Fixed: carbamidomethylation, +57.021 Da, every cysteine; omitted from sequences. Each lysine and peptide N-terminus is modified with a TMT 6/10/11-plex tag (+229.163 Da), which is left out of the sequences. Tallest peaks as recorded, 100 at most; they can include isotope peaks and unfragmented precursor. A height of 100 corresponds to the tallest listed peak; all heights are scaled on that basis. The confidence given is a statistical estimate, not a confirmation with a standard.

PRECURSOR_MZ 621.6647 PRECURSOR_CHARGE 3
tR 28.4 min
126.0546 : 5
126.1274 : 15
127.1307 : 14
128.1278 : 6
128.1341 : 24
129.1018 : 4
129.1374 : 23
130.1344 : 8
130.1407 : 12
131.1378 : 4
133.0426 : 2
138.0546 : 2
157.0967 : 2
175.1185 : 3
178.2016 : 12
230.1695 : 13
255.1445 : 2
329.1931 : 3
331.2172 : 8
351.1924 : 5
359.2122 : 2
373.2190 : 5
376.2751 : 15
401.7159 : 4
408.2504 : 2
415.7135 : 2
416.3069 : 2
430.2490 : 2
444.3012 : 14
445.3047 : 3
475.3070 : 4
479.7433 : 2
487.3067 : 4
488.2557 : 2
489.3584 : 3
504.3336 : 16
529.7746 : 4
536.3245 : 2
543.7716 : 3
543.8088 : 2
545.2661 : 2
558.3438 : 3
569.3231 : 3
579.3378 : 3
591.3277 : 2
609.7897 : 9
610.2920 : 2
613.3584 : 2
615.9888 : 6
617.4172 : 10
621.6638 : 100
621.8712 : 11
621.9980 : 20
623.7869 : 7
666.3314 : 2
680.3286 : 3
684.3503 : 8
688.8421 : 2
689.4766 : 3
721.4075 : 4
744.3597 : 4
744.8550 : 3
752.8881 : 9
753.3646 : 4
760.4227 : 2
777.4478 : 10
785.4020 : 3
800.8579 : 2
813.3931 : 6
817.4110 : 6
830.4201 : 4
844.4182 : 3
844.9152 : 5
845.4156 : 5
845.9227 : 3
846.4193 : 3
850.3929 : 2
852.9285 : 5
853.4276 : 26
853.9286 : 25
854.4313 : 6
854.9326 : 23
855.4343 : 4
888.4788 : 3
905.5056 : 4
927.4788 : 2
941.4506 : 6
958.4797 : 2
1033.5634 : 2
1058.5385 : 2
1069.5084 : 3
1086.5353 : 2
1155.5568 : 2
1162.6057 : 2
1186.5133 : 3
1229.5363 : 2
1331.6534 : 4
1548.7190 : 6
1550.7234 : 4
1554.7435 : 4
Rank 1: EARDEQQCLQK
P(correct): 0.99
Bond coverage: 9 of 10
Protein: Delta(14)-sterol reductase TM7SF2 (Tm7sf2, Q71KT5)
Residues: 387-397
Species: Mus musculus
Order not shown by the fragments: R3-D4
Ion assignments:
  126.1274 reporter ion
  127.1307 reporter ion
  128.1278 reporter ion
  128.1341 reporter ion
  129.1374 reporter ion
  130.1344 reporter ion
  130.1407 reporter ion
  131.1378 reporter ion
  133.0426 imm. C(cam)
  230.1695 whole tag
  331.2172 a1
  351.1924 b4(2+)
  359.2122 b1
  376.2751 y1
  415.7135 b5(2+)
  430.2490 b2
  479.7433 b6(2+)
  487.3067 y2-17
  504.3336 y2
  543.7716 b7(2+)
  569.3231 b3-17
  615.9888 prec-17(3+)
  617.4172 y3
  621.6638 prec(3+)
  621.9980 prec(3+) isotope
  623.7869 b8(2+)
  680.3286 b9(2+)
  684.3503 b4-17
  744.3597 b10(2+)
  744.8550 b10(2+) isotope
  752.8881 y10(2+)
  760.4227 y4-17
  777.4478 y4
  813.3931 b5-17
  830.4201 b5
  888.4788 y5-17
  905.5056 y5
  941.4506 b6-17
  958.4797 b6
  1033.5634 y6
  1058.5385 a7
  1069.5084 b7-17
  1086.5353 b7
  1162.6057 y7
  1229.5363 b8-17

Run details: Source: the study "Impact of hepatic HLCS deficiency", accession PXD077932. Source organism: Mus musculus. Sample details: run type: fraction series; material: liver; genotype: Hlcs floxed; time: 24 h fasted; tmt mix: eGFP-injected control and iCre-injected Hlcs liver knockout; fraction: 23. The digestion used trypsin. Acquired on Orbitrap Fusion Lumos with HCD.